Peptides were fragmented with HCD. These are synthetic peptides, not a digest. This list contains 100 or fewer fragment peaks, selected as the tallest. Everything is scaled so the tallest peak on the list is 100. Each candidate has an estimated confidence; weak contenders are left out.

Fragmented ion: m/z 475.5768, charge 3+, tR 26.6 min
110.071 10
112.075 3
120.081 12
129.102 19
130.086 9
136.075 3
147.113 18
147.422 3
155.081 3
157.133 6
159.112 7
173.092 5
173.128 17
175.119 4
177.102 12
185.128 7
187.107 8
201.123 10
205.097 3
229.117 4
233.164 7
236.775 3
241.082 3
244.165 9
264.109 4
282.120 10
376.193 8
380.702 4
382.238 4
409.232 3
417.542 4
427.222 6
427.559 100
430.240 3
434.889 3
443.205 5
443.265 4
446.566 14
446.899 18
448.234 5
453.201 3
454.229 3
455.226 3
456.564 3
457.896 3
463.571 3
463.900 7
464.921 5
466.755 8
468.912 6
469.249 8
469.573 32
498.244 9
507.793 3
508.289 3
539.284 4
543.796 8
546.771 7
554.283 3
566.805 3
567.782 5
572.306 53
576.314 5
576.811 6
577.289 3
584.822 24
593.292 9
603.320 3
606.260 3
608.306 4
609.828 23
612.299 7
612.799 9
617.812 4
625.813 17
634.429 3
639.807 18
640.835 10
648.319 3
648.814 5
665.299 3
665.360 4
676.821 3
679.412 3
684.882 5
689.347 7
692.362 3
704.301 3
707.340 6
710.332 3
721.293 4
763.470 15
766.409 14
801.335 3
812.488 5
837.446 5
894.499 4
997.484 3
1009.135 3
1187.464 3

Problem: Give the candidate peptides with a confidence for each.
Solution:
#1 SGHGAVRSWGPWK [0.99]

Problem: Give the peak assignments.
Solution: 110.07 is H immonium | 129.10 is y1-18 | 130.09 is y1-17 | 147.11 is y1 | 264.11 is b3-18 | 282.12 is b3 | 427.56 is y11^3 | 430.24 is y3 | 446.57 is y12^3 | 446.90 is y12^3 13C | 469.57 is precursor-18^3 | 498.24 is b10^2 | 543.80 is y9^2 | 546.77 is b11^2 | 572.31 is y10^2 | 639.81 is b12^2 | 640.84 is y11^2 | 648.32 is b7-17